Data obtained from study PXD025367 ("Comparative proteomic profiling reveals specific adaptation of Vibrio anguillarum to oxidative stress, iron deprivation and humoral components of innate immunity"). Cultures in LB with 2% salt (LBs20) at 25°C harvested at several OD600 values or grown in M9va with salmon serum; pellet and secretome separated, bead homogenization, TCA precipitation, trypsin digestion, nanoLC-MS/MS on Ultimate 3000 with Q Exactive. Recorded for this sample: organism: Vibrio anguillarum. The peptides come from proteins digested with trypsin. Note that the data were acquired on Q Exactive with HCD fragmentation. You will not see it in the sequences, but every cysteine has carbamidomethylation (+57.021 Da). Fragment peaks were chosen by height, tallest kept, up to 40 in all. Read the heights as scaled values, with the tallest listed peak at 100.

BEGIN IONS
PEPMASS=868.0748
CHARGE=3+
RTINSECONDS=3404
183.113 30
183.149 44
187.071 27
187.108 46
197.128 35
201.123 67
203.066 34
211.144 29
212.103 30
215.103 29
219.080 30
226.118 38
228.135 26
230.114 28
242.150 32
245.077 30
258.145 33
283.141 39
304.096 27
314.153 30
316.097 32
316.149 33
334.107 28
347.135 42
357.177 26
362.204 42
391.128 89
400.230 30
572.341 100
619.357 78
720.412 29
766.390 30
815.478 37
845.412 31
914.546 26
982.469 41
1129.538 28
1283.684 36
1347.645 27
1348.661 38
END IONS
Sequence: DSMGVFYDAGLVFAFHTGEGTPQR
ID confidence: 0.90
Molecular formula: C117H168N30O36S
Error: +2.6 ppm
Explained intensity: 26%
Bonds covered: 8 of 23
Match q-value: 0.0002
Stretches of unproven order: D1-S2, V5-V12, F13-A14, T17-T21, P22-R24
Explained peaks: b2 = 203.066; int(AGL) = 242.150; b3-H2O = 316.097; b3 = 334.107; int(DAGL) = 357.177; b4 = 391.128; y3 = 400.230; y8 = 845.412; y9 = 982.469; y10 = 1129.538; y12 = 1347.645